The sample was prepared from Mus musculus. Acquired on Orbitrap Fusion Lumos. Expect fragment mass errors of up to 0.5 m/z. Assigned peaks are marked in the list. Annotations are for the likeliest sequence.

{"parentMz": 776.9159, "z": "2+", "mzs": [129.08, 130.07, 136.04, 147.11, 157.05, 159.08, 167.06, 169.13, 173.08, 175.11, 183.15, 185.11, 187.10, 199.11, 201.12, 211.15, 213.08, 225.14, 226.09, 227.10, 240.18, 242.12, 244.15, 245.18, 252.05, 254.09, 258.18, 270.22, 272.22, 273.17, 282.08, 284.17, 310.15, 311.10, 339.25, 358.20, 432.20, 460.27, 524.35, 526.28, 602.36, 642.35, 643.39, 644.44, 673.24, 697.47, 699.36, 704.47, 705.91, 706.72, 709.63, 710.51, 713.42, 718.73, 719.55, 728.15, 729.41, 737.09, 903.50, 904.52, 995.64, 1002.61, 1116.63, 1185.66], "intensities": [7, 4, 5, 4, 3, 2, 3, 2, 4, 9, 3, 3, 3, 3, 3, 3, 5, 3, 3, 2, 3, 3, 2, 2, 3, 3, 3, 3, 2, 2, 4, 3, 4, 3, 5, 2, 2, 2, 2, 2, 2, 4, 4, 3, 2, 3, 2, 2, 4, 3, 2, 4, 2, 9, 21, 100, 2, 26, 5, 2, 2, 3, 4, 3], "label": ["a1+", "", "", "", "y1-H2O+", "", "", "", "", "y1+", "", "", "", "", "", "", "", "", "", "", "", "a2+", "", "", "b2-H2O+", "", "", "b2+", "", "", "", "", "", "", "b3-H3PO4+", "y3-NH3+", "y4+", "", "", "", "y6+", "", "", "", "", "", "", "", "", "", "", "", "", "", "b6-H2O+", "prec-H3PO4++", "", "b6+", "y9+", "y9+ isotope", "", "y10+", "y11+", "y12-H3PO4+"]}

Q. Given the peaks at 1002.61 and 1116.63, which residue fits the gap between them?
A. A gap of 114.02 fits asparagine (N), residue mass 114.04.

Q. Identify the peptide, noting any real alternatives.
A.
1) RLS(+79.97)NVSLTGLGTVR (very high)

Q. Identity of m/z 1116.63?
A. m/z 1116.63 is due to y11+, that is, the last 11 residues (NVSLTGLGTVR), charge 1+.

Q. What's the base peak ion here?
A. What appears at m/z 728.15 is prec-H3PO4++, namely the whole peptide after loss of phosphoric acid.

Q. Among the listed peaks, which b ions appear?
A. b2 and b6.

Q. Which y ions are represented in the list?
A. y1, y4, y6, y9, y10 and y11.